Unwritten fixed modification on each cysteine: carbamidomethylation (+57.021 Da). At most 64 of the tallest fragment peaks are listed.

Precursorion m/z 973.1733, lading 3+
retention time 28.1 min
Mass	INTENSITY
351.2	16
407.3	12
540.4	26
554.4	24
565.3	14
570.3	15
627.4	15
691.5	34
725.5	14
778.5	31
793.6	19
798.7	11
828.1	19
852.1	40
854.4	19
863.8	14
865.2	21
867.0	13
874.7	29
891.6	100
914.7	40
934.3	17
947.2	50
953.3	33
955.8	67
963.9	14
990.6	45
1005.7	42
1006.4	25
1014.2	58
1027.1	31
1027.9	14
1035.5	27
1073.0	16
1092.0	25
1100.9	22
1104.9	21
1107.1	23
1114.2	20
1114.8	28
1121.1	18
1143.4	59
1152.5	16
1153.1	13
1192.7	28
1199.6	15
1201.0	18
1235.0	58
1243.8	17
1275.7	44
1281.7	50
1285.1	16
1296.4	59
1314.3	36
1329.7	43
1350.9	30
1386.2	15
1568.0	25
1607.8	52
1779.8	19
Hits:
  YKPVQHIAQQSETGSATTVISGLAVGM(ox)K 0.90
Precursor error: -1.2 ppm | Share of listed intensity explained: 33% | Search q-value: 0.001 | Measured neutral mass: 2916.498 Da | Residues whose order the peaks leave open: Y1-G14, G22-A24, G26-M27
Fragment annotation:
351.2	y3+
691.5	y7+
778.5	y8+
891.6	y9+
990.6	y10+
1192.7	y12+
1350.9	y14+
1568.0	b14+
828.1	b15++
863.8	b16++
1014.2	b19++
1114.2	b21++
1235.0	b24++
1386.2	b27++
955.8	b18-H2O++
725.5	a6+

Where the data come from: The biological material was derived from Eubacterium limosum. Sample details: strain: ATCC 8486; genome: CP019962.1; material: cells; treatment: gamma-butyrobetaine as growth substrate; dose: 50 mM; medium: defined anaerobic low salt medium. The protein sample was treated with trypsin for digestion. Note that the instrument was Orbitrap Fusion. The fragment scans are low resolution (about ±0.5 m/z).